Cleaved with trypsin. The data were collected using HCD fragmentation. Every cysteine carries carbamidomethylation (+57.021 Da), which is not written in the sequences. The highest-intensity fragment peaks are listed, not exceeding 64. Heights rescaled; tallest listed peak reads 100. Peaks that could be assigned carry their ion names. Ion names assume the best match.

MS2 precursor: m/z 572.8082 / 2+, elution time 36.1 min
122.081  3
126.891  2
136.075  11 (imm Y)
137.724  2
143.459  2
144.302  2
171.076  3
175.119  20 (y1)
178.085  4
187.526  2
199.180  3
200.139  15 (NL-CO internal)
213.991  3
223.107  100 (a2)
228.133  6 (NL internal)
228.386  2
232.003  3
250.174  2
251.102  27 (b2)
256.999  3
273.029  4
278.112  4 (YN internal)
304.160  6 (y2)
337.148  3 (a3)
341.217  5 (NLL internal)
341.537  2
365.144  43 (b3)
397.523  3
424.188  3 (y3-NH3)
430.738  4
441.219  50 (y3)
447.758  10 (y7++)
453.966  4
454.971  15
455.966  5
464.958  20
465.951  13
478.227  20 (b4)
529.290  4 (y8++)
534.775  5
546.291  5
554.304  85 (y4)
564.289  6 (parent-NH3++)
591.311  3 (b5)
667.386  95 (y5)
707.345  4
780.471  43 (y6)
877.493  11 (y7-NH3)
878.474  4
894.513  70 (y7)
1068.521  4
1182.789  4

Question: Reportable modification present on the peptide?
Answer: No, nothing to report.

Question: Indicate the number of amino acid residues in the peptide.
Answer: Residues: 9.

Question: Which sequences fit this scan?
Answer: SYNLLIHER (99%)

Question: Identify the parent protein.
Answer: Protein odd-skipped-related 1 (OSR1, Q8TAX0), residues 187 to 195; it is shared, with other genes numbering 1.

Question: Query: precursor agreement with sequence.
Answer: That is an error of -1.6 ppm, since the calculated m/z is 572.8091.

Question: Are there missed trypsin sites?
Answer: No missed sites.

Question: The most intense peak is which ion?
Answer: mz=223.107; ion=a2; description=the first 2 residues (SY), charge 1+, minus CO